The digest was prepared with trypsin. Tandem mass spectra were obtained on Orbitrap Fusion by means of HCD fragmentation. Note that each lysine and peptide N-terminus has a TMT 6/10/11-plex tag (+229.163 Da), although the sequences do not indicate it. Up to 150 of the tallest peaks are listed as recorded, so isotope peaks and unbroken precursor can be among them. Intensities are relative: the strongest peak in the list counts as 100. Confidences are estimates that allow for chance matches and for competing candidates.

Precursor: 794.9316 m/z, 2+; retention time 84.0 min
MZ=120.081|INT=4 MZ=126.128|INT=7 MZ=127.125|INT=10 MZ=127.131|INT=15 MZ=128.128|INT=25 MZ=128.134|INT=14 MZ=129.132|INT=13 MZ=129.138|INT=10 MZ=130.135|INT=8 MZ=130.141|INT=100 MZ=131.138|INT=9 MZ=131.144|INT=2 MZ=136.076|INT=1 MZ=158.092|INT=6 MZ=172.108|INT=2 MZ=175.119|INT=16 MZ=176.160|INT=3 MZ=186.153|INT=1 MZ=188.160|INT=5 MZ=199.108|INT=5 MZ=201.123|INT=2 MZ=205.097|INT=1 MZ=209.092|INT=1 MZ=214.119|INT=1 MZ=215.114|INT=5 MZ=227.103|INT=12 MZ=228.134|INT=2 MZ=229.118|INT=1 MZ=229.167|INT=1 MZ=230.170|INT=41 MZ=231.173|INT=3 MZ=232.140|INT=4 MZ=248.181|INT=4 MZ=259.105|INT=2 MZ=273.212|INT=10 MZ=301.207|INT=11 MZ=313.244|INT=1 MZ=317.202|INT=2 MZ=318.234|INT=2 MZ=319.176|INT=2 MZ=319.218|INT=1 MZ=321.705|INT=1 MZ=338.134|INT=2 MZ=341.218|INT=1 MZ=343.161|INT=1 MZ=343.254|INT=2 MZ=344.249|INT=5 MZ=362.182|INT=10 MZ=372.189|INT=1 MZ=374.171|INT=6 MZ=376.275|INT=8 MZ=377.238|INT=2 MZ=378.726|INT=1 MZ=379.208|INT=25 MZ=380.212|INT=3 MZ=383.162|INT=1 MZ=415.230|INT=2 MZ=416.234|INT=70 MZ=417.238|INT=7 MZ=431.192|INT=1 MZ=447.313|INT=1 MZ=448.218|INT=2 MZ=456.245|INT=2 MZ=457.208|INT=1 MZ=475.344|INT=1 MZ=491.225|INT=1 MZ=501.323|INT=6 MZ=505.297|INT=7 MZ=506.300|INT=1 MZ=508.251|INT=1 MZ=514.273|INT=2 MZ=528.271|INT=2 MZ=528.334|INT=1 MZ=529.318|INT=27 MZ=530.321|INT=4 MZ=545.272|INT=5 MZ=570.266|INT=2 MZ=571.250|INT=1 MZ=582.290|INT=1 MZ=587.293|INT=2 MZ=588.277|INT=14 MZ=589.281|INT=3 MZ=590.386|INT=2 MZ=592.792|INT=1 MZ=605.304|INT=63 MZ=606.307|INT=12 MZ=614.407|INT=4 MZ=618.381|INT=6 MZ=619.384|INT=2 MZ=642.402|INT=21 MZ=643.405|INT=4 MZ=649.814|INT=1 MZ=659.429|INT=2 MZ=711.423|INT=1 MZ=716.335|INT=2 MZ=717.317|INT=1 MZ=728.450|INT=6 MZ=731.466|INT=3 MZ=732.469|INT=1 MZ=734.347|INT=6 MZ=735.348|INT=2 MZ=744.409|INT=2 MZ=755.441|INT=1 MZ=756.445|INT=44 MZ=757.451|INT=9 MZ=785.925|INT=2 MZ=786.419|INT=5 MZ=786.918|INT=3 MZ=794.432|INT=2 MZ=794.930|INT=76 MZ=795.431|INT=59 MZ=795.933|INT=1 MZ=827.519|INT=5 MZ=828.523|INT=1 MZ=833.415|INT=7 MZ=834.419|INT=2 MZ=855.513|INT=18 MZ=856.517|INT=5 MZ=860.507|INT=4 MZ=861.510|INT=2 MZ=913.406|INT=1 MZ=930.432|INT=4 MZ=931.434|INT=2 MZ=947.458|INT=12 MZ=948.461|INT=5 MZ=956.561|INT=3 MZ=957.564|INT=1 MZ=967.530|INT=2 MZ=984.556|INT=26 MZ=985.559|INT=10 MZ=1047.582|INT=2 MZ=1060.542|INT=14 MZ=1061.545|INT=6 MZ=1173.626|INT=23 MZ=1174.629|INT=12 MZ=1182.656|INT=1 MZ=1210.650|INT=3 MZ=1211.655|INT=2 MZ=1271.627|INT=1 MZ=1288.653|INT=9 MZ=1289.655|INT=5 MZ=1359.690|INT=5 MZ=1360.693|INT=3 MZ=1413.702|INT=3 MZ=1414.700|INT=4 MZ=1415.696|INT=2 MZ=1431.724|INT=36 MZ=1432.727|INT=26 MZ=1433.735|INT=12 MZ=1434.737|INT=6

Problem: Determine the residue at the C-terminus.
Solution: That is arginine (R).

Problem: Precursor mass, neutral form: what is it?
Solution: Taking the proton mass 1.00728 off the m/z and then multiplying by 2 gives 1587.849 Da.

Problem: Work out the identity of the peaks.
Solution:
* 130.141 = reporter
* 794.930 = precursor^2
* 416.234 = b2
* 605.304 = y5
* 795.431 = precursor^2 iso1
* 756.445 = b5
* 230.170 = whole tag
* 529.318 = b3
* 984.556 = b7
* 128.128 = reporter
* 379.208 = y3
* 1173.626 = y10
* 642.402 = b4
* 855.513 = b6
* 175.119 = y1
* 127.131 = reporter
* 1060.542 = y9
* 128.134 = reporter
* 588.277 = y5-NH3
* 129.132 = reporter
* 947.458 = y8
* 1174.629 = y10 iso1
* 227.103 = int(EP)
* 606.307 = y5 iso1
* 301.207 = b1
* 129.138 = reporter
* 362.182 = y3-NH3
* 273.212 = a1
* 127.125 = reporter
* 985.559 = b7 iso1
* 131.138 = reporter
* 1288.653 = y11
* 757.451 = b5 iso1
* 130.135 = reporter
* 126.128 = reporter
* 833.415 = y7
* 417.238 = b2 iso1
* 734.347 = y6
* 1061.545 = y9 iso1
* 158.092 = y1-NH3
* 501.323 = a3
* 728.450 = a5
* 374.171 = int(PEF)
* 827.519 = a6
* 215.114 = y2-NH3
* 1289.655 = y11 iso1
* 856.517 = b6 iso1
* 199.108 = int(EP-CO)
* 948.461 = y8 iso1
* 786.419 = precursor-NH3^2
* 120.081 = immonium F
* 930.432 = y8-NH3
* 643.405 = b4 iso1
* 232.140 = y2
* 614.407 = a4
* 530.321 = b3 iso1
* 956.561 = a7
* 1210.650 = b9
* 589.281 = y5-NH3 iso1
* 380.212 = y3 iso1
* 786.918 = precursor-NH3^2 iso1
* 231.173 = whole tag iso1
* 967.530 = b7-NH3
* 785.925 = precursor-H2O^2
* 834.419 = y7 iso1
* 131.144 = reporter
* 716.335 = y6-H2O
* 228.134 = int(LN)
* 735.348 = y6 iso1
* 1211.655 = b9 iso1
* 456.245 = int(DILN)
* 201.123 = int(DI-CO)
* 931.434 = y8-NH3 iso1
* 587.293 = y5-H2O
* 343.161 = int(NVE)
* 229.118 = int(DI)
* 795.933 = precursor^2 iso2
* 431.192 = int(PEFG)
* 1271.627 = y11-NH3
* 957.564 = a7 iso1
* 209.092 = int(EP-H2O)
* 205.097 = int(FG)
* 717.317 = y6-NH3
* 828.523 = a6 iso1
* 214.119 = int(NV)
* 1182.656 = a9
* 491.225 = y4-NH3
* 341.218 = int(ILN)
* 508.251 = y4

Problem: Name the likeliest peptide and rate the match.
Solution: ADILNVEPEFGR
Assignment confidence: confident, 99%

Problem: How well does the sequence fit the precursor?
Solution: By calculation the m/z is 794.9303, which means an error of +1.7 ppm.

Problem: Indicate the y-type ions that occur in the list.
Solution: y1, y2, y3, y4, y5, y6, y7, y8, y9, y10 and y11.

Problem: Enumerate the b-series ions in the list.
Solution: b1, b2, b3, b4, b5, b6, b7 and b9.